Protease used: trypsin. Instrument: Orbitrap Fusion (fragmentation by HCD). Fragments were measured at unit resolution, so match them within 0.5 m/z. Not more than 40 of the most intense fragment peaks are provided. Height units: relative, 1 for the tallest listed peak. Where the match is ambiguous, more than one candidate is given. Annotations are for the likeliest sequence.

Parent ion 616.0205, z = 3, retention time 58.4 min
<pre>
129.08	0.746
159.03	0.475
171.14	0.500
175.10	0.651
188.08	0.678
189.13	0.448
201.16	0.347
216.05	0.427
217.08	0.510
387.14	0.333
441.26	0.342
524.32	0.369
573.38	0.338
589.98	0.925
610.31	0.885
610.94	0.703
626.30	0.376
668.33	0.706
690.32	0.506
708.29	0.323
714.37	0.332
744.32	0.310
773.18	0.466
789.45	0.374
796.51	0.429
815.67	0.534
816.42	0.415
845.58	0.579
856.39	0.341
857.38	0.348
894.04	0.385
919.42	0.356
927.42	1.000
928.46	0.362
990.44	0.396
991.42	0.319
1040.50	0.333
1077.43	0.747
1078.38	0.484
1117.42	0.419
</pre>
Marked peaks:
ion	m/z
y(1)	175.10
y(8)	919.42
y(9)	990.44
y(10)^2	524.32
y(11)^2	589.98
y(16)^2	845.58
b(6)	668.33
b(8)	856.39
b(9)	927.42
b(10)	1040.50
a(1)	129.08
p-H2O^3	610.31
b(9) M+1	928.46
y(9) M+1	991.42
Peptide call: RVLALDMGALVAGAK[Acetyl]YR
Match confidence: 80%
Not ruled out: none
Neutral mass: 1845.040 Da